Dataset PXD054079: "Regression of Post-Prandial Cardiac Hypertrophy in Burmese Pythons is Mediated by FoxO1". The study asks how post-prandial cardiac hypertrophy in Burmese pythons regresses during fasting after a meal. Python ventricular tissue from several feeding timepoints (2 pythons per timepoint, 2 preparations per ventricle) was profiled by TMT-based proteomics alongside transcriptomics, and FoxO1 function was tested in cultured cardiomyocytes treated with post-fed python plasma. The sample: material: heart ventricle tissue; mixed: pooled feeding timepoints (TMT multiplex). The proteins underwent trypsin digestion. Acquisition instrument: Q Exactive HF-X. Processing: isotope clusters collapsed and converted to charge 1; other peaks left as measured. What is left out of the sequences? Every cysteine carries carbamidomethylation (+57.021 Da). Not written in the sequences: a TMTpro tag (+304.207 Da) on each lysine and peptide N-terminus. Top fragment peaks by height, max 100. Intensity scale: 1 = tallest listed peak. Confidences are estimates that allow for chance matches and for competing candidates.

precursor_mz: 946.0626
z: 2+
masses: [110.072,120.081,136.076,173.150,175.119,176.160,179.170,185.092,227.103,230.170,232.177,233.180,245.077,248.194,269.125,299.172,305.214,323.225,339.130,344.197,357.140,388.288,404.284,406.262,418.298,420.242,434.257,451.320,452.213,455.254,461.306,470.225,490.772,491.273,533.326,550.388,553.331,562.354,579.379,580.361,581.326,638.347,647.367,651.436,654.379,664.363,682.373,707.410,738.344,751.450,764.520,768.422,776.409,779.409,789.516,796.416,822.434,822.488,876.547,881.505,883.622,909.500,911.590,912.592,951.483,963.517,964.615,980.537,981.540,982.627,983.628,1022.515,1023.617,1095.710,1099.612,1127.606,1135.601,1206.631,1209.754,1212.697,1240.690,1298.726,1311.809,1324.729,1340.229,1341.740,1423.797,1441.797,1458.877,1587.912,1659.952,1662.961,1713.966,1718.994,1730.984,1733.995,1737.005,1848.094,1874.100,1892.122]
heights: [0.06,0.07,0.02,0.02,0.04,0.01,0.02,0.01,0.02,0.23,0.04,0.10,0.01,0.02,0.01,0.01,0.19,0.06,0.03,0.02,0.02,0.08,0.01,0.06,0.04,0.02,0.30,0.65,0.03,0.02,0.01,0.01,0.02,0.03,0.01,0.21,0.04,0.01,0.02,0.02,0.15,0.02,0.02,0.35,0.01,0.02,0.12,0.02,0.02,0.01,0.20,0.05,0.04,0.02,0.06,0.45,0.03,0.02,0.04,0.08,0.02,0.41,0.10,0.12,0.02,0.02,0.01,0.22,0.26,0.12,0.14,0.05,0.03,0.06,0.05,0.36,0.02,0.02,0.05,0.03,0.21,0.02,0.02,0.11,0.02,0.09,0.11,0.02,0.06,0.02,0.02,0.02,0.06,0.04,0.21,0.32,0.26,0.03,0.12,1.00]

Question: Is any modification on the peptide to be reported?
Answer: Negative.

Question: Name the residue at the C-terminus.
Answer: Lysine, written K.

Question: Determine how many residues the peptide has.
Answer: Residues: 11.

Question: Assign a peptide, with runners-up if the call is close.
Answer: EFTNIAFLTVK
Assignment confidence: 0.99

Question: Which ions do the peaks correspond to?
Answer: y1 = 451.320, y2 = 550.388, y3 = 651.436, y4 = 764.520, y5 = 911.590, y6 = 982.627, y7 = 1095.710, y8 = 1209.754, b1 = 434.257, b2 = 581.326, b3 = 682.373, b4 = 796.416, b5 = 909.500, b6 = 980.537, b7 = 1127.606, b8 = 1240.690, b9 = 1341.740, y6-H2O = 964.615, b3-H2O = 664.363, b6-NH3 = 963.517, a1 = 406.262, a2 = 553.331, a3 = 654.379, a4 = 768.422, a5 = 881.505, a7 = 1099.612, a8 = 1212.697, internal NIA = 299.172, immonium F = 120.081, cleaved tag = 305.214, b6 M+1 = 981.540, y6 M+1 = 983.628

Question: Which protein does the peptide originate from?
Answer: Carboxypeptidase (CTSA, A0A9F2WIT8), residues 384 to 394.

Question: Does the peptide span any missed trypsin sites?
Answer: Missed sites: 0.